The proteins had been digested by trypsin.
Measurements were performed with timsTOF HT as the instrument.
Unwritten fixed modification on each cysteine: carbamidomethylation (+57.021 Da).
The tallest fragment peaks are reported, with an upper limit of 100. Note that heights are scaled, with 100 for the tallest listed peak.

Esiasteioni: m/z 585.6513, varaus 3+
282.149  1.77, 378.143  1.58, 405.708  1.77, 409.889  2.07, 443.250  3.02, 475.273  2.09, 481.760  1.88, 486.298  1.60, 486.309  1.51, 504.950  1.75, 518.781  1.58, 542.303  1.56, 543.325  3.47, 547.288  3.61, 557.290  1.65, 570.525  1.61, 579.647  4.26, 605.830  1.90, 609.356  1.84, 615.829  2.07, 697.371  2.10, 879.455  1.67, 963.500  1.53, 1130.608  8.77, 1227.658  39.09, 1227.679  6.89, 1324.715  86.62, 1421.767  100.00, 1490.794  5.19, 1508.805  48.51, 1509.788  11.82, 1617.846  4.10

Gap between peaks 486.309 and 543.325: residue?
The spacing comes out at 57.016. That corresponds to glycine (G), residue mass 57.021.

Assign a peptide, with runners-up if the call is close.
1. FVSPPPPAPANHGPLTR: 0.99

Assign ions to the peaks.
y9++ = 481.760 | y4 = 486.309 | y5 = 543.325 | y11-NH3++ = 557.290 | precursor-H2O+++ = 579.647 | y11 = 1130.608 | y12 = 1227.658 | y13 = 1324.715 | y14 = 1421.767 | y15-H2O = 1490.794 | y15 = 1508.805

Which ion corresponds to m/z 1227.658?
The ion y12 gives the peak at m/z 1227.658; it corresponds to the last 12 residues (PPAPANHGPLTR), charge 1+.